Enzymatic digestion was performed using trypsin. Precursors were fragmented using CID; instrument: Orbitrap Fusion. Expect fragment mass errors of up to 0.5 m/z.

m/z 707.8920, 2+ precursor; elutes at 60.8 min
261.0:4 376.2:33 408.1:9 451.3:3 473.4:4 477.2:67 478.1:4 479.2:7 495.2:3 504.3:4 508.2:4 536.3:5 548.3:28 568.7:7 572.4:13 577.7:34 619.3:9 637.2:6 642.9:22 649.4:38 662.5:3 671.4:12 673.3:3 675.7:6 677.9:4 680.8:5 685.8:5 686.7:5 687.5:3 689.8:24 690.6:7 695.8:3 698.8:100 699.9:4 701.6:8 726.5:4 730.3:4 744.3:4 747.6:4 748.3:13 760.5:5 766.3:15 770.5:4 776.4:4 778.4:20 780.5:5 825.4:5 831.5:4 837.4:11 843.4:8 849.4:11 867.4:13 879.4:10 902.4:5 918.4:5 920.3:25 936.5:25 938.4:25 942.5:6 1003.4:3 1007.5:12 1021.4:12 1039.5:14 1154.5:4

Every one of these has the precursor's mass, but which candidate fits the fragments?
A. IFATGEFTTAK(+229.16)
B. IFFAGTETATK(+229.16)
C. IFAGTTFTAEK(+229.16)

Choose B, IFFAGTETATK(+229.16).

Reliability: 99%
Peak labels:
y1: 376.2
y2: 477.2
y3: 548.3
y4: 649.4
y5: 778.4
y6: 879.4
y7: 936.5
y8: 1007.5
y8++: 504.3
y9: 1154.5
y9++: 577.7
b2: 261.0
b3: 408.1
b4: 479.2
b5: 536.3
b6: 637.2
b7: 766.3
b8: 867.4
b9: 938.4
b10: 1039.5
y5-H2O: 760.5
y7-H2O: 918.4
b6-H2O: 619.3
b7-H2O: 748.3
b8-H2O: 849.4
b9-H2O: 920.3
b10-H2O: 1021.4
a5: 508.2
parent-H2O++: 698.8
y2 iso1: 478.1